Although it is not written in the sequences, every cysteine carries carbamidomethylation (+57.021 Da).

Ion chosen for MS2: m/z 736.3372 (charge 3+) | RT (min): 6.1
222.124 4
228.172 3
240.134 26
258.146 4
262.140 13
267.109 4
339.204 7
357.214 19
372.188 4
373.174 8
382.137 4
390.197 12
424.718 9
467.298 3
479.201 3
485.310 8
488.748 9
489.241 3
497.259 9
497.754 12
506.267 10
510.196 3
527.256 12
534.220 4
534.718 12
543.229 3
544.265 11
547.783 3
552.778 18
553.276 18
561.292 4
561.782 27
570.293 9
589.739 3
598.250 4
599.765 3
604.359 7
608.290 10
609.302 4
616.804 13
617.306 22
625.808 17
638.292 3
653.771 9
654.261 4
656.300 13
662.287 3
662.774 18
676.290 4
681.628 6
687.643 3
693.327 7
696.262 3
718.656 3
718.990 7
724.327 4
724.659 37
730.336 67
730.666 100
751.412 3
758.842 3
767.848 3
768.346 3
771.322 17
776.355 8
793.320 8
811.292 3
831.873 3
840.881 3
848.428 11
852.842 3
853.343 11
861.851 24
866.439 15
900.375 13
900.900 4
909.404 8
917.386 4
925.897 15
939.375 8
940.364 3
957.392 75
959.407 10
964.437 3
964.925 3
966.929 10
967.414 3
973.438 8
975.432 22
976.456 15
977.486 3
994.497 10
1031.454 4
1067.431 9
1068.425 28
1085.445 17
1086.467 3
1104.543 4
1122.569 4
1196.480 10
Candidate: EKVKHEDQQQGEDEHQDK
Chance of being right: 99%
Formula: C89H139N29O37 | Calculated mass: 2205.9887 Da | Precursor mass error: +0.5 ppm | Matched intensity: 82% | Source protein: Beta-casein (CSN2, P05814) | Neutral mass: 2205.990 Da | Order not shown by the fragments: D17-K18
Interpreted peaks: 730.666 [prec-NH3+++], 957.392 [y8+], 730.336 [prec-H2O+++], 1068.425 [y9-NH3+], 561.782 [b9++], 240.134 [b2-H2O+], 861.851 [y14++], 975.432 [y16++], 617.306 [b10-NH3++], 357.214 [b3+], 553.276 [b9-NH3++], 552.778 [b9-H2O++], 662.774 [y11-NH3++], 625.808 [b10++], 1085.445 [y9+], 771.322 [y6+], 866.439 [b7+], 925.897 [y15++], 262.140 [y2+], 900.375 [y7+], 616.804 [b10-H2O++], 656.300 [y5+], 527.256 [y4+], 497.754 [b8++], 534.718 [y9-NH3++], 390.197 [y3+], 853.343 [y14-NH3++], 848.428 [b7-H2O+], 994.497 [b8+], 1196.480 [y10-NH3+], 966.929 [y16-NH3++], 424.718 [b7-H2O++], 488.748 [b8-H2O++], 1067.431 [y9-H2O+], 776.355 [b13++], 939.375 [y8-H2O+], 793.320 [y13++], 973.438 [b16++], 909.404 [b15++], 485.310 [b4+], 373.174 [y3-NH3+], 693.327 [y17+++], 339.204 [b3-H2O+], 604.359 [b5-H2O+], 372.188 [y3-H2O+], 917.386 [y15-NH3++], 598.250 [y10-H2O++], 1122.569 [b9+], 267.109 [int. HE], 382.137 [int. HED], 258.146 [b2+], 1104.543 [b9-H2O+], 900.900 [b15-NH3++], 534.220 [y9-H2O++], 489.241 [b8-NH3++], 751.412 [b6+], 768.346 [b13-NH3++ isotope], 840.881 [b14++], 543.229 [y9++], 940.364 [y8-NH3+], 228.172 [int. KV], 767.848 [b13-NH3++], 964.437 [b16-H2O++], 852.842 [y14-H2O++], 510.196 [int. HEDQ], 638.292 [y5-H2O+], 831.873 [b14-H2O++], 662.287 [y11-H2O++], 964.925 [b16-NH3++], 479.201 [y8++], 467.298 [b4-H2O+]

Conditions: The sample was sourced from Homo sapiens. Ion dissociation was performed by HCD.